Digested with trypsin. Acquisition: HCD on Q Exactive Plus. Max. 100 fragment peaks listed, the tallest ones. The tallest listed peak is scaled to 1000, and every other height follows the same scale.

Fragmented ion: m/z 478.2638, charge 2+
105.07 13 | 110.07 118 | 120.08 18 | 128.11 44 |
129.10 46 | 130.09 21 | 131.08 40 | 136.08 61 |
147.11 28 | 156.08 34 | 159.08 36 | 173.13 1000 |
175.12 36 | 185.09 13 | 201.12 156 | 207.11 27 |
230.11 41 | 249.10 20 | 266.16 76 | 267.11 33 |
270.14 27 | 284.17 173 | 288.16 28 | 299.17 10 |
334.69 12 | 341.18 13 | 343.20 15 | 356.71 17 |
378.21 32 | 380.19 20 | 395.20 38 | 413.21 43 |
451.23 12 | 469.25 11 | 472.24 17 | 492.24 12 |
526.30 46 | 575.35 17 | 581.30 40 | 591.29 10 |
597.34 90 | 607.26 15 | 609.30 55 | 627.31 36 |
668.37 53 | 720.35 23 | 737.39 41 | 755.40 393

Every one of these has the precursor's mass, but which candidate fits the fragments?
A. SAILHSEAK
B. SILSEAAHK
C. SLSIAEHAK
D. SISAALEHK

D: SISAALEHK.

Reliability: 99%
Fragment matches: {"110.07": "imm H", "129.10": "y1-H2O", "130.09": "y1-NH3", "131.08": "internal SA-CO", "147.11": "y1", "159.08": "internal SA", "173.13": "a2", "201.12": "b2", "230.11": "internal SAA", "249.10": "internal EH-H2O", "266.16": "y2-H2O", "267.11": "internal EH", "270.14": "b3-H2O", "284.17": "y2", "288.16": "b3", "299.17": "y5^2", "334.69": "y6^2", "341.18": "b4-H2O", "343.20": "internal ISAA", "378.21": "y7^2", "380.19": "internal LEH", "395.20": "y3-H2O", "413.21": "y3", "451.23": "internal ALEH", "526.30": "y4", "597.34": "y5", "668.37": "y6", "737.39": "y7-H2O", "755.40": "y7"}